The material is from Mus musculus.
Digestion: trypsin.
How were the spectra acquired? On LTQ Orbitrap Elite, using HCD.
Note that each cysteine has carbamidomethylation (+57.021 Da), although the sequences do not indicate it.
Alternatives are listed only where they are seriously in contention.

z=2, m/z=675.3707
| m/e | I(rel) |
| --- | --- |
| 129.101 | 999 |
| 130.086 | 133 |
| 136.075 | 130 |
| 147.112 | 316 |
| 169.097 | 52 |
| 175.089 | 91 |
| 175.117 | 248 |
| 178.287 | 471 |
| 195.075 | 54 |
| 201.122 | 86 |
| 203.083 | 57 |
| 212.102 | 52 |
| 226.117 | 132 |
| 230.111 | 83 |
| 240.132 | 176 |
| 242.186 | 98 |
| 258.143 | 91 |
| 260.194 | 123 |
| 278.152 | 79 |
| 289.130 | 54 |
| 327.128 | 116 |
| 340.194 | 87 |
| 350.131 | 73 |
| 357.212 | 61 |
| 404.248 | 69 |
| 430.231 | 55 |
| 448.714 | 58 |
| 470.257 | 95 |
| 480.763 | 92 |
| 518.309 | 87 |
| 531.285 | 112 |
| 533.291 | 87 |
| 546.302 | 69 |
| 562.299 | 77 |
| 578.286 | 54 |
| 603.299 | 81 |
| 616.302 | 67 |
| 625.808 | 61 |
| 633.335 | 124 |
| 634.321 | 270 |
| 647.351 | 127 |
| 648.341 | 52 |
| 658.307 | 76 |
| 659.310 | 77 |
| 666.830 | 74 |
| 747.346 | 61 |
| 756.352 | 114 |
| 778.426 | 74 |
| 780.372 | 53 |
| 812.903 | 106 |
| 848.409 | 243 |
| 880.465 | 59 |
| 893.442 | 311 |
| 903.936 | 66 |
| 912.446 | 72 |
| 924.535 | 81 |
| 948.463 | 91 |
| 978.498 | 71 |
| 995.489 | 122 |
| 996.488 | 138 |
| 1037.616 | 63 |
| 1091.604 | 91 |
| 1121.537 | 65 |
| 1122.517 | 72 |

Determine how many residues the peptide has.
Residue count: 11.

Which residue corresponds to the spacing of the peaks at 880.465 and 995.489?
Spacing 115.024 -> aspartate (D), residue mass 115.027.

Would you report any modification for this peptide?
Yes, it bears acetylation on the N-terminus.

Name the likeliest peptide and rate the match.
(ac)-ALKDYAIEKEK [99%]

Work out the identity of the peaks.
y1-H2O 129.101 | y1-NH3 130.086 | Y immonium 136.075 | y1 147.112 | y2-H2O 258.143 | y3 404.248 | b4 470.257 | y4 533.291 | y9^2 562.299 | b5-NH3 616.302 | y7 880.465 | y8 995.489 | y8 isotope 996.488

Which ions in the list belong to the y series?
y1, y3, y4, y7, y8 and y9.